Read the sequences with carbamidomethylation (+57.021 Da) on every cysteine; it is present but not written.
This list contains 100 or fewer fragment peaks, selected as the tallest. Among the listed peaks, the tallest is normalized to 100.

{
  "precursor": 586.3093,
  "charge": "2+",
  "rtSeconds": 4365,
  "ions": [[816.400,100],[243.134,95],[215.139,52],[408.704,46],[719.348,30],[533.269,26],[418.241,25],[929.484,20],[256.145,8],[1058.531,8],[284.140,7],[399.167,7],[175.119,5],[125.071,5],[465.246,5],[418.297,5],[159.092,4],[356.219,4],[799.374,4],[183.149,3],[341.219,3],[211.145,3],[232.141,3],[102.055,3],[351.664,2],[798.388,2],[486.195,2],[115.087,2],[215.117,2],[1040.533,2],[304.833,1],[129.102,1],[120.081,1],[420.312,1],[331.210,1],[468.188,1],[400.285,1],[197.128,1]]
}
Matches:
1. IQ[Deamidated]LPWDSVGR, 99%
Elemental formula: C53H82N14O16
Error: +0.6 ppm
Share of listed intensity explained: 94%
Cleavages seen: 9 of 9
Organism: Homo sapiens
Observed mass: 1170.604 Da
Residues whose order the peaks leave open: none
Peak labels: {"y7": 816.400, "b2": 243.134, "a2": 215.139, "y7^2": 408.704, "y6": 719.348, "y5": 533.269, "y4": 418.241, "y8": 929.484, "PW-CO internal": 256.145, "y9": 1058.531, "PW internal": 284.140, "PWD internal": 399.167, "y1": 175.119, "y8^2": 465.246, "immonium W": 159.092, "b3": 356.219, "y7-NH3": 799.374, "LP-CO internal": 183.149, "LP internal": 211.145, "y2": 232.141, "y6-NH3^2": 351.664, "y7-H2O": 798.388, "PWDS internal": 486.195, "y3": 331.210}

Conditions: The biological source of the sample is Homo sapiens. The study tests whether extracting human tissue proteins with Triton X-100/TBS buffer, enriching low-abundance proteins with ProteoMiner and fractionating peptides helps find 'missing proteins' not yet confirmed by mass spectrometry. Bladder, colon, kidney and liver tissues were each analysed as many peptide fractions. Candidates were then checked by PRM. Recorded for this sample: material: liver tissue; method: LC-MS/MS, Q Exactive HF. Digest: trypsin. The fragmentation method was HCD.